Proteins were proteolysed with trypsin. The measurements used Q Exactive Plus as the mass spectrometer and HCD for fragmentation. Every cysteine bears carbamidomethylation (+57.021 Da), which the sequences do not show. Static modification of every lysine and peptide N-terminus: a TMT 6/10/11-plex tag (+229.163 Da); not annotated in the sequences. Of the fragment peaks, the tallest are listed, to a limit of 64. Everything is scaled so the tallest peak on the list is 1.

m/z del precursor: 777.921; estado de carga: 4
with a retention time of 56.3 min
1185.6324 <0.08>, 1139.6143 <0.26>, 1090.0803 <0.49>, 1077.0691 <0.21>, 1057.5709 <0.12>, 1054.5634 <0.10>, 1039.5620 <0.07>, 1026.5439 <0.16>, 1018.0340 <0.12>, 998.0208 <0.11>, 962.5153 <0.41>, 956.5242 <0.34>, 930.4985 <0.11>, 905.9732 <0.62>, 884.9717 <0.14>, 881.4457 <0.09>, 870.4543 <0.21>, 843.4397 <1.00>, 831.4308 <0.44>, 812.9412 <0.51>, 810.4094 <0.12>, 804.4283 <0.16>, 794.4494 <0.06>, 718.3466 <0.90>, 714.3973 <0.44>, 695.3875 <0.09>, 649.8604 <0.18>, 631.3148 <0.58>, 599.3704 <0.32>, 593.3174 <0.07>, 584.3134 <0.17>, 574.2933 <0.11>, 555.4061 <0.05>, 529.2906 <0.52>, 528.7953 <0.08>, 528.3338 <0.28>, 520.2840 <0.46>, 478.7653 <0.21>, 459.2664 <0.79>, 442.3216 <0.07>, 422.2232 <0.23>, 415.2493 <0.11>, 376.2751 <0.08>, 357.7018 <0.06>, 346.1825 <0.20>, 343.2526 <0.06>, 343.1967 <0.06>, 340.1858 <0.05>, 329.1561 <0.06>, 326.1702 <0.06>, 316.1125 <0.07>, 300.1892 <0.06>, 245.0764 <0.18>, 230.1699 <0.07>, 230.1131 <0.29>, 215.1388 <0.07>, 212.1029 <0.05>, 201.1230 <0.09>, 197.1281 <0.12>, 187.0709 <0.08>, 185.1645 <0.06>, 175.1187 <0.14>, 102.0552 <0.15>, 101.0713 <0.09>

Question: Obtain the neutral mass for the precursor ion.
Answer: 3107.655 Da, obtained as 4 × (m/z − 1.00728).

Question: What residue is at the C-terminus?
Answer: Arginine, i.e. R.

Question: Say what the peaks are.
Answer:
y1 +R	175.1187
y3 +GN	346.1825
y4 +I	459.2664
y5 +D	574.2933
y6 +G	631.3148
y7 +S	718.3466
y8 +L	831.4308
y9 +V	930.4985
y15++	812.9412
y16++ +D	870.4543
y17++ +A	905.9732
y18++ +L	962.5153
y19++ +Q	1026.5439
y20++ +T	1077.0691
b2 +NA	415.2493
b3 +L	528.3338
b4 +A	599.3704
b5 +D	714.3973
b6 +E	843.4397
b7 +L	956.5242
b8 +T	1057.5709
b9 +Q	1185.6324
b14++	884.9717
b16++ +PE	998.0208
b17++ +L	1054.5634
b18++ +A	1090.0803
b19++ +V	1139.6143
y3-NH3	329.1561
y15-NH3++	804.4283
y19-NH3++	1018.0340
b8-H2O	1039.5620
internal AD	187.0709
internal LT-H2O	197.1281
internal LS	201.1230
internal TQ-H2O	212.1029
internal LT	215.1388
internal TQ	230.1131
internal DE	245.0764
internal VLS	300.1892
internal ADE	316.1125
internal PEL	340.1858
internal LTQ	343.1967
immonium Q	101.0713
immonium E	102.0552
tag ion	230.1699

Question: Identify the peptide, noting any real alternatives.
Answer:
1. NALADELTQLADQRPELAVLSGDIGNR (prob. 99%)

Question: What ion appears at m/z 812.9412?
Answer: m/z: 812.9412 | Ion: y15++ | Description: the last 15 residues (QRPELAVLSGDIGNR), charge 2+

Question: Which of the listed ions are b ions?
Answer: b2, b3, b4, b5, b6, b7, b8, b9, b14, b16, b17, b18 and b19.

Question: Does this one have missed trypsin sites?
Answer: Count: 0.